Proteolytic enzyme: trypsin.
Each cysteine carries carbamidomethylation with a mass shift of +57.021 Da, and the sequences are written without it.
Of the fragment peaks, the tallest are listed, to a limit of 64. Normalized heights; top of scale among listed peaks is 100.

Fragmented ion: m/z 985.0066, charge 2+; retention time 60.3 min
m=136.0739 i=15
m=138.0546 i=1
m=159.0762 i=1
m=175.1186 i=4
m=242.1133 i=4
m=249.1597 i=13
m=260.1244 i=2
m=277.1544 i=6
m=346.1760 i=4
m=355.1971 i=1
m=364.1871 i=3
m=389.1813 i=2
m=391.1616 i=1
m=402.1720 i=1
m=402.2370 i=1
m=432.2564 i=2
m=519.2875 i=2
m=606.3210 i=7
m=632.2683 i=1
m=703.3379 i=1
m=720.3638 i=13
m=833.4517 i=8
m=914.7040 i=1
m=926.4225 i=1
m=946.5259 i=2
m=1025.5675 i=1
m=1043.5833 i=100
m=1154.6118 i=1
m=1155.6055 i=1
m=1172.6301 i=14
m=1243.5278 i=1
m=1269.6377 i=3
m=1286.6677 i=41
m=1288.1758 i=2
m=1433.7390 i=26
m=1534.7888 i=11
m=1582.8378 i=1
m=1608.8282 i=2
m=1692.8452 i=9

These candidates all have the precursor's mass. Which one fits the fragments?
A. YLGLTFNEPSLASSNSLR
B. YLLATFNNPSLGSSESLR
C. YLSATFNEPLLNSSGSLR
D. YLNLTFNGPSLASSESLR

Answer: C
b and y ions matched in the spectrum: 3 for A, 3 for B, 16 for C and 3 for D.

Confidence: 0.99
Annotation:
1043.58: y10
1286.67: y12
1433.74: y13
136.07: immonium Y
1172.63: y11
720.36: y7
249.16: a2
1534.79: y14
1692.85: y16
833.45: y8
606.32: y6
277.15: b2
346.18: b3-H2O
175.12: y1
242.11: internal-SAT-H2O
364.19: b3
1269.64: y12-NH3
946.53: y9
519.29: y5
432.26: y4
260.12: internal-SAT
1025.57: y10-H2O
703.34: y7-NH3
159.08: internal-SA
1155.61: y11-NH3
391.16: internal-FNE
1154.61: y11-H2O
926.42: b8